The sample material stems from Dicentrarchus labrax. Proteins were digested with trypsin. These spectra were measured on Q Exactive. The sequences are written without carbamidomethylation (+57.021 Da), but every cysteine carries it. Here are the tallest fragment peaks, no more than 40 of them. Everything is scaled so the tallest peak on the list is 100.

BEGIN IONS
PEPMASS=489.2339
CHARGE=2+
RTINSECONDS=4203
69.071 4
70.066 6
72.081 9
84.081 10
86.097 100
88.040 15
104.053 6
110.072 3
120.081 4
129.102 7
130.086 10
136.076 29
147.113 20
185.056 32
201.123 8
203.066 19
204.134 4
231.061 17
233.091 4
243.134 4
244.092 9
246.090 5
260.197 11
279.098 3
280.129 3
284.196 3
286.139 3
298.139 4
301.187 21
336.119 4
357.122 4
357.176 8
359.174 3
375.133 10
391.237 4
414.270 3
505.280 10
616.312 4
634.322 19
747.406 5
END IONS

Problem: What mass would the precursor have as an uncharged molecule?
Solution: (m/z − 1.00728) × 2 = 976.453 Da.

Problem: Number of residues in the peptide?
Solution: It contains 8 residues.

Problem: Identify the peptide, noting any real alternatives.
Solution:
#1 DDIENMIK - secure, 99%

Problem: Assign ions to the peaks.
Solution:
84.081  immonium K-NH3
86.097  immonium L/I
88.040  a(1)
104.053  immonium M
129.102  y(1)-H2O
130.086  y(1)-NH3
147.113  y(1)
203.066  a(2)
231.061  b(2)
243.134  internal IE
244.092  internal EN
246.090  internal NM
260.197  y(2)
357.122  internal ENM-H2O
357.176  internal IEN
359.174  internal NMI
375.133  internal ENM
391.237  y(3)
505.280  y(4)
616.312  y(5)-H2O
634.322  y(5)
747.406  y(6)

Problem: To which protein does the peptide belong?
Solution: Stress-70 protein, mitochondrial (hspa9, A0A8C4HGC6), residues 556 to 563.

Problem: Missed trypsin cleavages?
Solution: Zero missed sites.

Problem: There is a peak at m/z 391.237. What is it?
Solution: The ion observed at m/z 391.237 is y(3). It represents the last 3 residues (MIK), charge 1+.